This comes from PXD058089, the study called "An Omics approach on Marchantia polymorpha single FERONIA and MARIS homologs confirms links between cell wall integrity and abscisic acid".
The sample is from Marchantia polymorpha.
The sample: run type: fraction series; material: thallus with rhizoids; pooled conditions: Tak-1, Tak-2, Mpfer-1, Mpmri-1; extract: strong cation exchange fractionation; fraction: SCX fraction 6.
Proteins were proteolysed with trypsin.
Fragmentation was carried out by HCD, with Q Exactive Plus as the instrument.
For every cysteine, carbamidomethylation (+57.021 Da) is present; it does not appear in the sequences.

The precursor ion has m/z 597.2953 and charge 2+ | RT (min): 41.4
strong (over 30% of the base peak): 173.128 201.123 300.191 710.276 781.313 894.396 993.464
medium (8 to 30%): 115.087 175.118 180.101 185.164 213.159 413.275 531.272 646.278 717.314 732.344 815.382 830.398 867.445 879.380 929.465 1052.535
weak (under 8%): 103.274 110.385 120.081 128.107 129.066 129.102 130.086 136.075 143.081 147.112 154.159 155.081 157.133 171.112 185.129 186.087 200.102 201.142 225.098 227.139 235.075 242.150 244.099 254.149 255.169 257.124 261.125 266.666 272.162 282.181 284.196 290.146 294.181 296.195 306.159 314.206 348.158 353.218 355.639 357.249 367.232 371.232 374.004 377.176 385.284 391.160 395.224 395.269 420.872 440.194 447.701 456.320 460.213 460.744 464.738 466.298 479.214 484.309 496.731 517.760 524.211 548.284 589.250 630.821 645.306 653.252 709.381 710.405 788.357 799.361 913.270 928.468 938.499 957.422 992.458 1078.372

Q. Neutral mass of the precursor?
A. 1192.576 Da. Working: subtract the proton mass 1.00728 from the m/z, then multiply by 2.

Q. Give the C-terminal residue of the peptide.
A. Arginine, i.e. R.

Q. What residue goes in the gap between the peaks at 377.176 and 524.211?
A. The distance between the peaks is 147.035, which fits the residue mass of methionine (M) with oxidation, 147.035.

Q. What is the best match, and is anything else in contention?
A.
  SIVLAGEM[+15.9949]SDR: 0.99

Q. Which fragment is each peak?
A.
175.118: y1
290.146: y2
377.176: y3
524.211: y4
653.252: y5
710.276: y6
355.639: y6++
781.313: y7
391.160: y7++
894.396: y8
447.701: y8++
993.464: y9
201.123: b2
300.191: b3
413.275: b4
484.309: b5
460.213: y4-CH4SO
646.278: y6-CH4SO
717.314: y7-CH4SO
830.398: y8-CH4SO
929.465: y9-CH4SO
282.181: b3-H2O
395.269: b4-H2O
466.298: b5-H2O
173.128: a2
456.320: a5
129.066: AG internal
157.133: LA-CO internal
185.129: LA internal
185.164: IV-CO internal
213.159: IV internal
235.075: M[+15.9949]S internal
242.150: LAG internal
284.196: VLA internal
Probably co-isolated: SIIM[+15.9949]SNPQMR/2 at m/z 596.79, with y2 306.159, b3 314.206, y4 531.272, y6 732.344, y7 879.380, y8 992.458